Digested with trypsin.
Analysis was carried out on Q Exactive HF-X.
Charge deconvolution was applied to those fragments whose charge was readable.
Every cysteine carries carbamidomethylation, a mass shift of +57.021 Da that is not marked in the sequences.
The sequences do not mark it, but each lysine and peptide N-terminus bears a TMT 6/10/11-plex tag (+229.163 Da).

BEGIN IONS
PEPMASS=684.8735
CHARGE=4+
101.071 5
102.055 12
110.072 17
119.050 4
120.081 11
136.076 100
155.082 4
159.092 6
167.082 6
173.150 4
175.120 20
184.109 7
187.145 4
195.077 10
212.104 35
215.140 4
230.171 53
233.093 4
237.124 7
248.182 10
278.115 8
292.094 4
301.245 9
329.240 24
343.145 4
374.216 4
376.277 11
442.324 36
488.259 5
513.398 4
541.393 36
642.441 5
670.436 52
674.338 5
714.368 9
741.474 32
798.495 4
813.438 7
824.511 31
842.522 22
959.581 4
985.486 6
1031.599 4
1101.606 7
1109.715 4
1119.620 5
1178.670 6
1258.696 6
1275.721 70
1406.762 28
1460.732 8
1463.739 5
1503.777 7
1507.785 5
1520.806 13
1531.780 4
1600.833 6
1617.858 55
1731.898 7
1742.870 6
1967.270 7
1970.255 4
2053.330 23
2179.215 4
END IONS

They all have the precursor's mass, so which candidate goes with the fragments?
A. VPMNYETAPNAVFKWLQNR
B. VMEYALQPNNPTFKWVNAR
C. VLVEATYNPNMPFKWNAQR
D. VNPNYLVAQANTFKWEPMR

C fits best. Count of matched b and y ions: 2 for A, 2 for B, 18 for C and 2 for D.

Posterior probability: 0.99
Peak labels:
mz,ion
175.120,y1
374.216,y3
488.259,y4
674.338,y5
1031.599,y6
1178.670,y7
1275.721,y8
1406.762,y9
1520.806,y10
1617.858,y11
1731.898,y12
329.240,b1
442.324,b2
541.393,b3
670.436,b4
741.474,b5
842.522,b6
1119.620,b8
1258.696,y8-NH3
1503.777,y10-NH3
1600.833,y11-NH3
824.511,b6-H2O
301.245,a1
513.398,a3
642.441,a4
184.109,internal-NP-CO
212.104,internal-NP
278.115,internal-YN
343.145,internal-PNM
101.071,immonium Q
102.055,immonium E
120.081,immonium F
136.076,immonium Y
159.092,immonium W
230.171,tag ion